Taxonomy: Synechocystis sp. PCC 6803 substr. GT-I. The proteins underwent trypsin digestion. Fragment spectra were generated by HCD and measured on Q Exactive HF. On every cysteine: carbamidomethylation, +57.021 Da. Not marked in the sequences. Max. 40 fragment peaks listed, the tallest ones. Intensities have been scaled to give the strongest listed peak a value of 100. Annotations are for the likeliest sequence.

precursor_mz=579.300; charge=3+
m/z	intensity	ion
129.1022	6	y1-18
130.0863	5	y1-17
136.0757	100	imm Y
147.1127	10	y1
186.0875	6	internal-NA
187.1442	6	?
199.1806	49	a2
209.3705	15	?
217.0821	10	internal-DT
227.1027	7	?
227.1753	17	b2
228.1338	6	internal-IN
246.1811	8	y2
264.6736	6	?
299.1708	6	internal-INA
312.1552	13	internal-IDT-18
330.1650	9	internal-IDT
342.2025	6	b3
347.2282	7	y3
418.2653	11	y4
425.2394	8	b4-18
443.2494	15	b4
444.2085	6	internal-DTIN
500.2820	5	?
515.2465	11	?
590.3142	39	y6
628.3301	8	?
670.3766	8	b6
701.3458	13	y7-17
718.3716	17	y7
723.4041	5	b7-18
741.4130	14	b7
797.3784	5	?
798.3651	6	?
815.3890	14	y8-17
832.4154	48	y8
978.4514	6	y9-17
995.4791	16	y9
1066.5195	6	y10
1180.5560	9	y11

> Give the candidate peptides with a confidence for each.
* IIDTINAYNQGDATVK - 99%

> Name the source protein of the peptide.
Sll1784 protein (sll1784, P73601), residues 250 to 265.